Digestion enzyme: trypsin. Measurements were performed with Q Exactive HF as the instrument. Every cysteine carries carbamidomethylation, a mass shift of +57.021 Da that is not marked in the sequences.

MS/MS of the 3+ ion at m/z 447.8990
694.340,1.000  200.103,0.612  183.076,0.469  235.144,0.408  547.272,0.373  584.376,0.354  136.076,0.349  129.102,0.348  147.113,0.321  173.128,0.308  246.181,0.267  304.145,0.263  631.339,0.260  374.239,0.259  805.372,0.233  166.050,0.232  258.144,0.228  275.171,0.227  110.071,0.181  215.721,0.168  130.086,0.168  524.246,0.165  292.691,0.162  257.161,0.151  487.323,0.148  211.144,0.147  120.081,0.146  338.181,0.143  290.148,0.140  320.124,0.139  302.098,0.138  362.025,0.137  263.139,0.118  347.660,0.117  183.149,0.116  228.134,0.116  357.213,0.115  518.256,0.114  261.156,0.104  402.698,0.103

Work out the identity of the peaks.
imm. H at 110.07 | y1-H2O at 129.10 | y1-NH3 at 130.09 | y1 at 147.11 | a2 at 173.13 | y2-H2O at 257.16 | y2-NH3 at 258.14 | y2 at 275.17 | y5^2 at 292.69 | b3 at 338.18 | y3-NH3 at 357.21 | y3 at 374.24 | y4 at 487.32 | b5 at 524.25 | y5 at 584.38

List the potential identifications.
{"SIHGEM[+15.9949]SPIVQK": "99%"}

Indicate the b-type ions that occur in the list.
b3 and b5.

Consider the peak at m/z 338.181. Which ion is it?
mz=338.181; ion=b3; description=the first 3 residues (SIH), charge 1+